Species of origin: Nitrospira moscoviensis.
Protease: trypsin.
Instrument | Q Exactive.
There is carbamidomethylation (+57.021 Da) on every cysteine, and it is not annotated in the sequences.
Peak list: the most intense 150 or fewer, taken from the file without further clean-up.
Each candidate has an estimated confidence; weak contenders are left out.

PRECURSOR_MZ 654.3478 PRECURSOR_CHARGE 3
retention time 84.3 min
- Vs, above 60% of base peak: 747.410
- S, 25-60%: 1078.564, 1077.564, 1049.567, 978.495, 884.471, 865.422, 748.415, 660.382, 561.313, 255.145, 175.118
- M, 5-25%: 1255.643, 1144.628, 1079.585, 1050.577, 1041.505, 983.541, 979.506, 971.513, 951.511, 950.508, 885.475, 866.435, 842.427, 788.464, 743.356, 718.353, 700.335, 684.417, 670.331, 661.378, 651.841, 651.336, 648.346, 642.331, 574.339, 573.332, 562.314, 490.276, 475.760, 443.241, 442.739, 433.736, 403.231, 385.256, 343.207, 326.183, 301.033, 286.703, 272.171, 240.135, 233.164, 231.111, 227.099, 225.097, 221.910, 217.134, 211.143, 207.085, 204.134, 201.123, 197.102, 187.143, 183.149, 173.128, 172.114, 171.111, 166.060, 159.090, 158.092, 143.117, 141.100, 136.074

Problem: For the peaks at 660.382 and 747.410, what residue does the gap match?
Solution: Gap 87.028: serine (S), residue mass 87.032.

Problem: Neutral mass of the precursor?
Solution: Result 1960.022 Da; calc: (m/z − 1.00728) × 3.

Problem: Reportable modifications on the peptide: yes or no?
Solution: No modifications to list.

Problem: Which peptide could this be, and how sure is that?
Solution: EFGRLDFLVHSVAFAPR
Match probability: 99%

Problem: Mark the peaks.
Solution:
747.410 → y7
1077.564 → b9
561.313 → y5
175.118 → y1
884.471 → y8
660.382 → y6
978.495 → b8
748.415 → y7 M+1
865.422 → b7
255.145 → y2-NH3
1078.564 → b9 M+1
979.506 → b8 M+1
225.097 → HS internal
718.353 → b6
433.736 → y8-H2O^2
490.276 → y4
442.739 → y8^2
272.171 → y2
642.331 → b11-H2O^2
700.335 → b6-H2O
651.336 → b11^2
885.475 → y8 M+1
950.508 → a8
983.541 → y9
171.111 → VA internal
648.346 → p-H2O^3
343.207 → y3
1079.585 → y10-NH3
562.314 → y15^3
207.085 → HS-H2O internal
443.241 → y8^2 M+1
326.183 → y3-NH3
143.117 → VA-CO internal
951.511 → a8 M+1
651.841 → b11^2 M+1
158.092 → y1-NH3
197.102 → HS-CO internal